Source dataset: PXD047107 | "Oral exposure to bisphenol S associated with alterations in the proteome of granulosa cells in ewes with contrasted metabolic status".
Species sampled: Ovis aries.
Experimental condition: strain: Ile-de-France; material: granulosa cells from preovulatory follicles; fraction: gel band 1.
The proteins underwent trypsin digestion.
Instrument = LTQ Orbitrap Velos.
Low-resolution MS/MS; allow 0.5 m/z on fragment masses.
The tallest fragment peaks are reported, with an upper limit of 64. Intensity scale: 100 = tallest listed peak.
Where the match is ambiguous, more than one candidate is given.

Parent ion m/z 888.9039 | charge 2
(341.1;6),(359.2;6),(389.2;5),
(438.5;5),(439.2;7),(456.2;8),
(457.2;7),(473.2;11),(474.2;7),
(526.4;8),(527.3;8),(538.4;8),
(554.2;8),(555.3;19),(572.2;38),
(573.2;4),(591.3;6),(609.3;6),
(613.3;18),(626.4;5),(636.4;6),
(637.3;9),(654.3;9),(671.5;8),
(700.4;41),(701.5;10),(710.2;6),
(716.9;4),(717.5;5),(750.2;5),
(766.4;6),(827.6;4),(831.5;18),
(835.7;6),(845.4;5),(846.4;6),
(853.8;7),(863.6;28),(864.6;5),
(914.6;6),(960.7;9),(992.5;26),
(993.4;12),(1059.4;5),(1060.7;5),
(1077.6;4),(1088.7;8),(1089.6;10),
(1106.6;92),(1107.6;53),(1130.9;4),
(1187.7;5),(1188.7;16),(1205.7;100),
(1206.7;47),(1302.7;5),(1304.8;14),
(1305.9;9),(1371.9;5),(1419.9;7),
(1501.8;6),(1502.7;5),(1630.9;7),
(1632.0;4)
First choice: DNENVVNEYSSHLEK (prob. 99%)
Precursor mass error: -1.7 ppm | Share of listed intensity explained: 77% | Backbone bonds with an ion: 12 of 14 | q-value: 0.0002 | Observed mass: 1775.793 Da
What each peak is: b3-18 = 341.1, b3 = 359.2, y3 = 389.2, b4-17 = 456.2, b4 = 473.2, y4 = 526.4, b5-18 = 554.2, b5-17 = 555.3, b5 = 572.2, b5 M+1 = 573.2, y5 = 613.3, b6-17 = 654.3, b6 = 671.5, y6 = 700.4, y6 M+1 = 701.5, y14(2+) = 831.5, y7-18 = 845.4, y7-17 = 846.4, y7 = 863.6, y7 M+1 = 864.6, y8 = 992.5, y8 M+1 = 993.4, b9 = 1077.6, y9-18 = 1088.7, y9-17 = 1089.6, y9 = 1106.6, y9 M+1 = 1107.6, y10-18 = 1187.7, y10 = 1205.7, y10 M+1 = 1206.7, y11 = 1304.8, y11 M+1 = 1305.9, b13 = 1501.8, b13 M+1 = 1502.7